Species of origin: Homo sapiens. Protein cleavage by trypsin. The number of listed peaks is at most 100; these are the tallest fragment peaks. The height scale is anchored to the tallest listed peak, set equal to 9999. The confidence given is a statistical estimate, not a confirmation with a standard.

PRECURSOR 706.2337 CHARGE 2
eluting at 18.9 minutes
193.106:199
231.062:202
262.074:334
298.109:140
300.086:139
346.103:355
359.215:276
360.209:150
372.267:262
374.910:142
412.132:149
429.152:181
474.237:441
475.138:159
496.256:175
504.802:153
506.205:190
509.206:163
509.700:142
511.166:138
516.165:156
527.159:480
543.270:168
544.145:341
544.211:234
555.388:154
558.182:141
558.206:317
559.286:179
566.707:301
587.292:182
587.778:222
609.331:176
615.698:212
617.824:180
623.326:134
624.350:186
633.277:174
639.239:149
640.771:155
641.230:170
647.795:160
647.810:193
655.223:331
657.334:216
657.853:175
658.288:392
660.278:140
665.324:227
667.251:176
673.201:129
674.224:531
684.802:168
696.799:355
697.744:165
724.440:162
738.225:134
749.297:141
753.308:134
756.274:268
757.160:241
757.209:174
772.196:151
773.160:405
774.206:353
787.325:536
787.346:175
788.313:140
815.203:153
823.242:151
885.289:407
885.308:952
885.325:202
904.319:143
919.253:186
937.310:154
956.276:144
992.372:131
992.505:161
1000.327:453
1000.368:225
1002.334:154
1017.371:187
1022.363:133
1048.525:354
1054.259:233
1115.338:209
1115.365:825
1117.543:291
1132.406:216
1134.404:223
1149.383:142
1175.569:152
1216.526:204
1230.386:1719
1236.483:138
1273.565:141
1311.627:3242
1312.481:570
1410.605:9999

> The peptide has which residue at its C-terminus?
Tyrosine [Y].

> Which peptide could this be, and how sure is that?
KVMDS[Phospho]DEDDDY, firm

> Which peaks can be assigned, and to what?
359.215 b3
412.132 y3
474.237 b4
527.159 y4
543.270 b5-H3PO4
558.182 b9++
566.707 b10-H3PO4++
615.698 b10++
641.230 b5
658.288 b6-H3PO4
756.274 b6
787.325 b7-H3PO4
885.308 b7
1000.327 b8
1017.371 b9-H3PO4
1115.365 b9
1132.406 b10-H3PO4
1230.386 b10

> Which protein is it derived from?
Programmed cell death protein 5 (PDCD5, O14737), residues 115 to 125.

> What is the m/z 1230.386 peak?
m/z 1230.386, ion b10, the first 10 residues (KVMDSDEDDD), charge 1+.